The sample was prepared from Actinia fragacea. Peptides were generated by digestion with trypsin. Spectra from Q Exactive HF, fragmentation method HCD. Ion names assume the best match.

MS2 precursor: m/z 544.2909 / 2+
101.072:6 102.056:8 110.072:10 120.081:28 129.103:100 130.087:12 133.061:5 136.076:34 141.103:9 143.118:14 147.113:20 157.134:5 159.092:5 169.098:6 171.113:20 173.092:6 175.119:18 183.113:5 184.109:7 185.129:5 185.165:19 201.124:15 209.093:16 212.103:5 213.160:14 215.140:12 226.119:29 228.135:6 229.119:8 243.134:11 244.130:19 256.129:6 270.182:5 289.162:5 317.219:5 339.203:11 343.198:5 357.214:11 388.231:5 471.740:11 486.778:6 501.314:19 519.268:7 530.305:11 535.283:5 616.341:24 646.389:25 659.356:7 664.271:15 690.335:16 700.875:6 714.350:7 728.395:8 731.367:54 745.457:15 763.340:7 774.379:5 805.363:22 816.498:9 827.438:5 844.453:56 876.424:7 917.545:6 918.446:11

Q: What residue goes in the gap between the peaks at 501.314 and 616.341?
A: The interval measures 115.027 and matches aspartate (D), residue mass 115.027.

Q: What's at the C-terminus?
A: R (arginine).

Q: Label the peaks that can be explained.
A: y1 175.119, y2 289.162, y3 388.231, y4 501.314, y5 616.341, y6 731.367, y7 844.453, y8++ 486.778, b2 244.130, b3 357.214, b2-H2O 226.119, b3-H2O 339.203, prec-H2O++ 535.283

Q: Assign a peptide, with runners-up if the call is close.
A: DKLDDLVNR
Confidence: 99%

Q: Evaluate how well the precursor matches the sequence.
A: With a calculated m/z of 544.2907, the error comes to +0.3 ppm.

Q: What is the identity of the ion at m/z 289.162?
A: m/z 289.162 is assigned as y2, that is, the last 2 residues (NR), charge 1+.

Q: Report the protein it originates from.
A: Microtubule-actin cross-linking factor 1-like (LOC116304392, A0A6P8IUX8, Actinia tenebrosa), residues 1837 to 1845.